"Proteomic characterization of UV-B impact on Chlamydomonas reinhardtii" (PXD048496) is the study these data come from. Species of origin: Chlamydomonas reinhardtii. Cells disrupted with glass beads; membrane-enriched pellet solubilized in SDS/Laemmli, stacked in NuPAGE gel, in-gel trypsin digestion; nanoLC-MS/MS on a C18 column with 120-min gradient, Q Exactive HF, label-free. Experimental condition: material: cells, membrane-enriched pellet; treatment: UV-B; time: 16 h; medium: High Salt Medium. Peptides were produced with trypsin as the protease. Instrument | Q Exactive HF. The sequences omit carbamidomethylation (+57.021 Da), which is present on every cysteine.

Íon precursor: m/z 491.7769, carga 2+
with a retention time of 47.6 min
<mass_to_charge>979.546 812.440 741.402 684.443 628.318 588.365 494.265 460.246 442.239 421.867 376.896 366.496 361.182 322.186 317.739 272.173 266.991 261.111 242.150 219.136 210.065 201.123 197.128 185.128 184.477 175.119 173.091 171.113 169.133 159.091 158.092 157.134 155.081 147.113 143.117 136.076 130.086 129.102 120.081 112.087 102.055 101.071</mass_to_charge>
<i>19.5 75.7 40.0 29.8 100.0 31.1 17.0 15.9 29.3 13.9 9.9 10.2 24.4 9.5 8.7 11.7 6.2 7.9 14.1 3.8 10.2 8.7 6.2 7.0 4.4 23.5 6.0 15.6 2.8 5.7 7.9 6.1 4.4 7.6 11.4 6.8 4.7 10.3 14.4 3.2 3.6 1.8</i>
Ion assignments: [(628.318, "y(5)+"), (812.440, "y(7)+"), (741.402, "y(6)+"), (442.239, "y(4)+"), (175.119, "y(1)+"), (171.113, "b(2)+"), (242.150, "b(3)+"), (143.117, "a(2)+"), (158.092, "y(1)-NH3+"), (185.128, "int(AL)"), (157.134, "int(AL-CO)"), (159.091, "immonium W"), (112.087, "immonium R-NH3")]
Likeliest peptide: AVALWID(-18.01)GR 0.85 or another sequence or form 0.15
Modified residues: dehydration on D7
Chemical formula: C46H71N13O11
Calculated mass: 981.5396 Da
Explained intensity: 52%
Bonds covered: 5 of 8
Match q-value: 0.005
Taxon: Chlamydomonas reinhardtii
Observed mass: 981.539 Da
Stretches of unproven order: A1-V2, I6-G8